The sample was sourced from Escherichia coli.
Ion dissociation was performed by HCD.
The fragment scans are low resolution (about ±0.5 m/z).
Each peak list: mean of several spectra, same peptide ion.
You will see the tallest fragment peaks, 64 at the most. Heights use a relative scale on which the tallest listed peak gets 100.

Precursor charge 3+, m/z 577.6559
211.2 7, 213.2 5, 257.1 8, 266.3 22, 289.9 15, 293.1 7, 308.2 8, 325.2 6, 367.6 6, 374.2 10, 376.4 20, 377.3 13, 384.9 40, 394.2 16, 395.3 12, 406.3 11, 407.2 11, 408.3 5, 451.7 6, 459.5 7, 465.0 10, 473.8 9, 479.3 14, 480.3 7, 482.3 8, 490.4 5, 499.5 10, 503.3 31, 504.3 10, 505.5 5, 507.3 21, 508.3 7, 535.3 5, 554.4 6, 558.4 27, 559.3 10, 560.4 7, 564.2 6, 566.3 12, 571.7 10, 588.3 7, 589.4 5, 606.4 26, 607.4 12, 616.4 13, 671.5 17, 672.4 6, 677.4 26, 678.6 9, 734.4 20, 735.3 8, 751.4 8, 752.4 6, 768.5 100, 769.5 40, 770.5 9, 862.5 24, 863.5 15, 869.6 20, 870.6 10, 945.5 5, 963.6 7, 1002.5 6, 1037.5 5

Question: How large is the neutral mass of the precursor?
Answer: Using (m/z − 1.00728) × 3, the mass is 1729.946 Da.

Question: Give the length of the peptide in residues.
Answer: The peptide has 16 residues.

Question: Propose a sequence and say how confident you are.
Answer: AQGHIVAGQTPL(+6)YEIK
Posterior probability: 99%

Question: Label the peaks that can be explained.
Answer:
| m/z | ion |
|---|---|
| 257.1 | b3 |
| 384.9 | y6++ |
| 394.2 | b4 |
| 479.3 | a5 |
| 482.3 | b10++ |
| 499.5 | y8++ |
| 507.3 | b5 |
| 508.3 | b5 M+1 |
| 535.3 | y4-NH3 |
| 571.7 | prec-H2O+++ |
| 606.4 | b6 |
| 607.4 | b6 M+1 |
| 671.5 | y5 |
| 672.4 | y5 M+1 |
| 677.4 | b7 |
| 678.6 | b7 M+1 |
| 734.4 | b8 |
| 735.3 | b8 M+1 |
| 768.5 | y6 |
| 769.5 | y6 M+1 |
| 862.5 | b9 |
| 863.5 | b9 M+1 |
| 869.6 | y7 |
| 870.6 | y7 M+1 |
| 963.6 | b10 |

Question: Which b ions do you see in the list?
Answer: b3, b4, b5, b6, b7, b8, b9 and b10.

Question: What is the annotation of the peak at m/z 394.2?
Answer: The peak at m/z 394.2 belongs to b4, i.e. the first 4 residues (AQGH), charge 1+.